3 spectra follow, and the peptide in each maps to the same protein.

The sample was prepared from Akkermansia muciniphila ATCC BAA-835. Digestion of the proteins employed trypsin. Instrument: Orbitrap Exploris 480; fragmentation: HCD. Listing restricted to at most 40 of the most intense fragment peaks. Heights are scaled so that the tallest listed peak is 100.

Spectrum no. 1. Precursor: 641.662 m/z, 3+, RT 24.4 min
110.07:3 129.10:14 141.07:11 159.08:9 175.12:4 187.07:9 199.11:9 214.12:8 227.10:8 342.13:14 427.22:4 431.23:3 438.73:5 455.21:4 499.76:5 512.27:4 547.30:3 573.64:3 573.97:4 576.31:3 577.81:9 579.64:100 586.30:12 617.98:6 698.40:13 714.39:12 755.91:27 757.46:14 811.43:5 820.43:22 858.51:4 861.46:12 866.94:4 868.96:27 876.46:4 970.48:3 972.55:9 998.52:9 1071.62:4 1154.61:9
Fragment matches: y1 +R = 175.12; y4 +YTF = 586.30; y5 +K = 714.39; y6 +F = 861.46; y6(2+) = 431.23; y7 +H = 998.52; y7(2+) = 499.76; y9 +GV = 1154.61; y9(2+) = 577.81; y11(2+) +IK = 698.40; y12(2+) +D = 755.91; y13(2+) +E = 820.43; y14(2+) +P = 868.96; y14(3+) = 579.64; y15(3+) +D = 617.98; b2 +AD = 187.07; y13-H2O(2+) = 811.43; a2 = 159.08; int. PE-CO = 199.11; int. PE = 227.10; int. DPE = 342.13; int. PEDI = 455.21; imm. H = 110.07
Best hit: ADPEDIKGVHFKYTFR
Estimated probability: 99%
Lower-ranked matches: n/a

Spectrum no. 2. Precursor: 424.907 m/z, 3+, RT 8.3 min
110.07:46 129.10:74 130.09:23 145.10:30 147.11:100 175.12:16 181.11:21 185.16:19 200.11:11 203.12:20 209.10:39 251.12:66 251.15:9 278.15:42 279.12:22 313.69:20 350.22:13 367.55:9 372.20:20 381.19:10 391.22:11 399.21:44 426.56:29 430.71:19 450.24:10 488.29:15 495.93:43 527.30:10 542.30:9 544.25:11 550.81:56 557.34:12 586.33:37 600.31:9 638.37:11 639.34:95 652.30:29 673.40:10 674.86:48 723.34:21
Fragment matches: y1 +K = 147.11; y9(2+) = 550.81; y9(3+) = 367.55; y10(2+) +A = 586.33; y10(3+) = 391.22; b5 = 544.25; y1-H2O = 129.10; y1-NH3 = 130.09; y9-NH3(2+) = 542.30; a2 = 145.10; imm. H = 110.07
Best hit: TAHAYVNKQLK
Estimated probability: 99%
Lower-ranked matches: n/a

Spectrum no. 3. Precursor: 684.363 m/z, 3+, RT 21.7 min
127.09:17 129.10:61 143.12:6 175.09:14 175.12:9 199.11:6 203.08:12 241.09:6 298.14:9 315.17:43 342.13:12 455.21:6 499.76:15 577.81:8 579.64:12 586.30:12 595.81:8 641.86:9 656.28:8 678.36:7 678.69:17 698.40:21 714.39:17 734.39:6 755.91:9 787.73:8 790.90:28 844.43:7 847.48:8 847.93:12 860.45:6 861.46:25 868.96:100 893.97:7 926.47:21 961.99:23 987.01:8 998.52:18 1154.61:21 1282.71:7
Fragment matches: y1 +R = 175.12; y4 +YTF = 586.30; y5 +K = 714.39; y6 +F = 861.46; y7 +H = 998.52; y7(2+) = 499.76; y9 +GV = 1154.61; y9(2+) = 577.81; y10 +K = 1282.71; y10(2+) = 641.86; y11(2+) +I = 698.40; y12(2+) +D = 755.91; y14(2+) +PE = 868.96; y14(3+) = 579.64; y15(2+) +D = 926.47; y16(2+) +A = 961.99; b3 +KAD = 315.17; b6 +PED = 656.28; b11(2+) = 595.81; y6-NH3 = 844.43; y14-NH3(2+) = 860.45; b3-NH3 = 298.14; parent-H2O(3+) = 678.36; parent-NH3(3+) = 678.69; int. DPE = 342.13; int. PEDI = 455.21
Best hit: KADPEDIKGVHFKYTFR
Estimated probability: 99%
Lower-ranked matches: n/a

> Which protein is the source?
Glycosyl hydrolase family 98 putative carbohydrate-binding module domain-containing protein (Amuc_0026, B2UL84).

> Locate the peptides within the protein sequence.
KADPEDIKGVHFKYTFR (186-202), ADPEDIKGVHFKYTFR (187-202), TAHAYVNKQLK (228-238).

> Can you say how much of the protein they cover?
28 of 405 residues covered (7%).